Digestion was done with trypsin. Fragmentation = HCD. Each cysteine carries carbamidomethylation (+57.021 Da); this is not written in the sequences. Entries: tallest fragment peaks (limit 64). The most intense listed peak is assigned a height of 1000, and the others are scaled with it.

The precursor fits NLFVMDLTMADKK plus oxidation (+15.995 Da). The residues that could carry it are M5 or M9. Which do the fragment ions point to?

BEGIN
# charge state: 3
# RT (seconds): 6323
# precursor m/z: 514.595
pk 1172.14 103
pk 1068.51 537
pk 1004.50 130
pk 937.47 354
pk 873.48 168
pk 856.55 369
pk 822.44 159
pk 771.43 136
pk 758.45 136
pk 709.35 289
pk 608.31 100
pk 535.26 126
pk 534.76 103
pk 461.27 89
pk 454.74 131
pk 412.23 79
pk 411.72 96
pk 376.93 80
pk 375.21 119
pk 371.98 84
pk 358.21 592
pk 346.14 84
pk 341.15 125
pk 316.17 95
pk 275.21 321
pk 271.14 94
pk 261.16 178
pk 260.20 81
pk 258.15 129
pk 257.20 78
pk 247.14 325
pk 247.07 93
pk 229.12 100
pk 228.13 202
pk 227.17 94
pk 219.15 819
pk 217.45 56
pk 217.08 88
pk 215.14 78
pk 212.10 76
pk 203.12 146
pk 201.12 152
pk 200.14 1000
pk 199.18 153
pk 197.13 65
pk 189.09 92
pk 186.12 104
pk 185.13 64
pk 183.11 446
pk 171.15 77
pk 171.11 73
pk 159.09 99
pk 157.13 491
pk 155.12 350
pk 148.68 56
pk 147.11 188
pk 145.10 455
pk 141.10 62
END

M9 is the modified position, so the peptide reads NLFVMDLTM(+15.99)ADKK. The ion evidence from y6+ at 709.35, y7+ at 822.44 and y8+ at 937.47 matches a modified M9 and not a modification on M5.

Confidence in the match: very high, 99%
Interpreted peaks: y1+ at 147.11, a2+ at 200.14, b2+ at 228.13, y2-H2O+ at 257.20, y2+ at 275.21, int(VMD) at 346.14, b3+ at 375.21, y7++ at 411.72, y4+ at 461.27, y9++ at 534.76, y9++ isotope at 535.26, y5+ at 608.31, y6+ at 709.35, y7-CH4SO+ at 758.45, y7+ at 822.44, y8+ at 937.47, y9+ at 1068.51